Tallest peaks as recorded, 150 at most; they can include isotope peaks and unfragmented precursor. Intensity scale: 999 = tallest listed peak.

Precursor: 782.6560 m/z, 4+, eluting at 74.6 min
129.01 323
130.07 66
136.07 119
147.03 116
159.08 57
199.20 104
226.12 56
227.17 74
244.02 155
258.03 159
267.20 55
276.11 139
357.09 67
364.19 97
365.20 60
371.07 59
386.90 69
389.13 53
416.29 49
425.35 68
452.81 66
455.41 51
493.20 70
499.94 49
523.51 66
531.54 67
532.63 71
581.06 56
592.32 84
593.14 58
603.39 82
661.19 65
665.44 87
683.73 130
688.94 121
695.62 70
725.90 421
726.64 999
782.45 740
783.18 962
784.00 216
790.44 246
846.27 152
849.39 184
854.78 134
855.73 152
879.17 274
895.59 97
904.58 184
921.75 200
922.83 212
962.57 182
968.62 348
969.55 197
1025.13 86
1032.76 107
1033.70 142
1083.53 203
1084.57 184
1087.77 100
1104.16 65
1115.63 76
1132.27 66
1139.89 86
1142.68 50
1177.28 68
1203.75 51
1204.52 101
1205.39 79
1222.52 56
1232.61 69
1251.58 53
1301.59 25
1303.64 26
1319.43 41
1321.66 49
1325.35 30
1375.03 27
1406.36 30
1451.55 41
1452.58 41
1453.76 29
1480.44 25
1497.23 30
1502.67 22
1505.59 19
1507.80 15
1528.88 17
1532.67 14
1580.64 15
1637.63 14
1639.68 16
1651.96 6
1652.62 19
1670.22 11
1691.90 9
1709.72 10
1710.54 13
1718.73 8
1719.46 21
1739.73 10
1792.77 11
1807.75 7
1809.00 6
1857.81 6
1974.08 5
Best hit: LLHEVQELTQEVEKTQSTLKESATEEK
Confidence: 99%
Mods: none
Formula: C133H223N35O51
Monoisotopic mass: 3126.5932 Da
Share of listed intensity explained: 42%
Cleavages seen: 17 of 26
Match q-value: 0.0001
Observed mass: 3126.595 Da
Stretches of unproven order: Q6-E7, T9-Q10, T15-Q16, T18-L19, K20-E21, S22-E25
Labelled peaks:
129.01 y1-H2O
147.03 y1
199.20 a2
227.17 b2
258.03 y2-H2O
276.11 y2
364.19 b3
425.35 b7++
493.20 b4
592.32 b5
603.39 y16+++
665.44 b17+++
726.64 y13++
790.44 y14++
846.27 y22+++ or y15-H2O++
849.39 b7
854.78 y15++
879.17 y23+++
895.59 y16-H2O++
904.58 y16++
962.57 b8
968.62 y17++
1083.53 y19++
1104.16 b19++
1139.89 y20++
1204.52 y21++ or y11-H2O
1222.52 y11
1232.61 b21++
1303.64 b11-NH3

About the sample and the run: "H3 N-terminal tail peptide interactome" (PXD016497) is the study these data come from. Sample: Xenopus laevis. Experimental condition: material: egg extract; extract: biotinylated H3.3 N-terminal tail peptide pull-down, streptavidin beads. Proteins were cut into peptides with trypsin. Precursors were fragmented using HCD; instrument: Orbitrap Fusion. Low-resolution MS/MS; allow 0.5 m/z on fragment masses.